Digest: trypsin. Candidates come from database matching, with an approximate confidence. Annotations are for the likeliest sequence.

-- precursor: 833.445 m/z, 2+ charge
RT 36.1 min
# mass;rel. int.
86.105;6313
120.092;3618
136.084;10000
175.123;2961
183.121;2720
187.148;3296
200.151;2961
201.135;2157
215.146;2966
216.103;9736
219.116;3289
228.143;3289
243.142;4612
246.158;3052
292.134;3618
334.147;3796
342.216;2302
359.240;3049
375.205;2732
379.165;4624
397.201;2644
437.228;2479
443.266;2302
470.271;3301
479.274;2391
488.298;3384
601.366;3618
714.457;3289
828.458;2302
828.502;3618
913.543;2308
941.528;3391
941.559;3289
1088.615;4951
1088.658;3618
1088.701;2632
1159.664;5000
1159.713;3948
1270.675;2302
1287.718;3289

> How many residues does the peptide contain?
Length: 14 residues.

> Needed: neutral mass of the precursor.
Taking the proton mass 1.00728 off the m/z and then multiplying by 2 gives 1664.875 Da.

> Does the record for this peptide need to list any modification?
No, there is none to report.

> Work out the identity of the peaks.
[(175.123, "y1"), (246.158, "y2"), (359.240, "y3"), (488.298, "y4"), (601.366, "y5"), (714.457, "y6"), (828.502, "y7"), (941.559, "y8"), (1088.658, "y9"), (1159.664, "y10"), (1287.718, "y11"), (216.103, "b2"), (379.165, "b3"), (228.143, "y2-H2O"), (342.216, "y3-NH3"), (470.271, "y4-H2O"), (1270.675, "y11-NH3"), (219.116, "int(AF)"), (292.134, "int(YQ)"), (375.205, "int(FLN)")]

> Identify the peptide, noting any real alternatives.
{"TNYQAFLNLLEIAR": 0.99}

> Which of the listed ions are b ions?
b2 and b3.

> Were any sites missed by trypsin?
No site was missed.

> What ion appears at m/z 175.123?
The ion observed at m/z 175.123 is y1. It represents the last residue (R), charge 1+.